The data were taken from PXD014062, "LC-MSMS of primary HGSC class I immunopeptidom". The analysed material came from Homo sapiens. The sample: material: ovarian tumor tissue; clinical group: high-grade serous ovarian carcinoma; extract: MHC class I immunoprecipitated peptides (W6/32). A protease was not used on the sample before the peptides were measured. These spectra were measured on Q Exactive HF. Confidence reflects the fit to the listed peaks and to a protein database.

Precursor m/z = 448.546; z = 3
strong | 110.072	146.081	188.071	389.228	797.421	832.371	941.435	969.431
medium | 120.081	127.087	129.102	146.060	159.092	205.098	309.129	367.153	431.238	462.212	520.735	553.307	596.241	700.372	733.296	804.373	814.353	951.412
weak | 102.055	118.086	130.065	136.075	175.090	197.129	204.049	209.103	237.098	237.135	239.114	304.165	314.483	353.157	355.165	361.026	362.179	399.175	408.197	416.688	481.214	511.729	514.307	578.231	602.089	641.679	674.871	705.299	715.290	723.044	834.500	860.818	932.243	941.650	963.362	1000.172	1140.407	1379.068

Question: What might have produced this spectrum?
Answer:
* HTNQDHVHAVW | 0.99

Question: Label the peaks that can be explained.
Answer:
mz,ion
110.07,Imm-H
159.09,Imm-W
205.10,y1
209.10,int(HA)
237.14,int(HV)
239.11,b2
304.17,y2
353.16,b3
367.15,b6 2+
416.69,b7 2+
481.21,b4
511.73,b9-H2O 2+
520.74,b9 2+
578.23,b5-H2O
596.24,b5
715.29,b6-H2O
733.30,b6
804.37,a7
814.35,b7-H2O
832.37,b7
941.44,a8
951.41,b8-H2O
969.43,b8

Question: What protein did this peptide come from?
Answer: Transcription termination factor 2 (TTF2, Q9UNY4), residues 526 to 536.

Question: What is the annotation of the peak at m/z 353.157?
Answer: m/z 353.157 corresponds to b3, i.e. the first 3 residues (HTN), charge 1+.

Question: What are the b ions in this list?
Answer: b2, b3, b4, b5, b6, b7, b8 and b9.